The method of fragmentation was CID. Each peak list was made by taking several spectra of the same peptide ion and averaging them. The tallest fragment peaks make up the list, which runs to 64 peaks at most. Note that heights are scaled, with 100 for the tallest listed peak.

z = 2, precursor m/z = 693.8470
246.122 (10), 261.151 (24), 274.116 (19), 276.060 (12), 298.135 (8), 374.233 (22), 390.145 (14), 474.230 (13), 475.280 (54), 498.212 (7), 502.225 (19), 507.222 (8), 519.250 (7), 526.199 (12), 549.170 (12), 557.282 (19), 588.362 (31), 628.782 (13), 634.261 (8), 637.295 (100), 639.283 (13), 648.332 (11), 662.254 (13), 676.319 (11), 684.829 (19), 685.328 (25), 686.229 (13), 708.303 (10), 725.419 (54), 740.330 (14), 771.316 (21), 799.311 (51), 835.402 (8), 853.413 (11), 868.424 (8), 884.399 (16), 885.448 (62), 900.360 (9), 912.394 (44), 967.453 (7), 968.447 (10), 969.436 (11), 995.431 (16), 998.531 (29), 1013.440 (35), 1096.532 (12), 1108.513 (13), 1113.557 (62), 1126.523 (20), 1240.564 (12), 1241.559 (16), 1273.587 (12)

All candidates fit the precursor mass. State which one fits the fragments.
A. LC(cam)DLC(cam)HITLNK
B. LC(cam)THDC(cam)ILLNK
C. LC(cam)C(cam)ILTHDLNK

The peptide is LC(cam)DLC(cam)HITLNK (A). Matches (b and y ions) = 20 for A, 12 for B and 11 for C.

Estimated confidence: firm, 99%
Peak assignments:
* 246.12 = a2
* 261.15 = y2
* 274.12 = b2
* 276.06 = int C(cam)D
* 374.23 = y3
* 474.23 = a4
* 475.28 = y4
* 502.23 = b4
* 507.22 = b8(2+)
* 526.20 = int DLC(cam)H
* 549.17 = int C(cam)DLC(cam)
* 557.28 = y9(2+)
* 588.36 = y5
* 628.78 = y10-17(2+)
* 634.26 = a5
* 637.30 = y10(2+)
* 662.25 = b5
* 684.83 = precursor-18(2+)
* 685.33 = precursor-17(2+)
* 725.42 = y6
* 771.32 = a6
* 799.31 = b6
* 868.42 = y7-17
* 884.40 = a7
* 885.45 = y7
* 912.39 = b7
* 995.43 = b8-18
* 998.53 = y8
* 1013.44 = b8
* 1096.53 = y9-17
* 1108.51 = b9-18
* 1113.56 = y9
* 1126.52 = b9
* 1240.56 = b10
* 1241.56 = b10 iso1
* 1273.59 = y10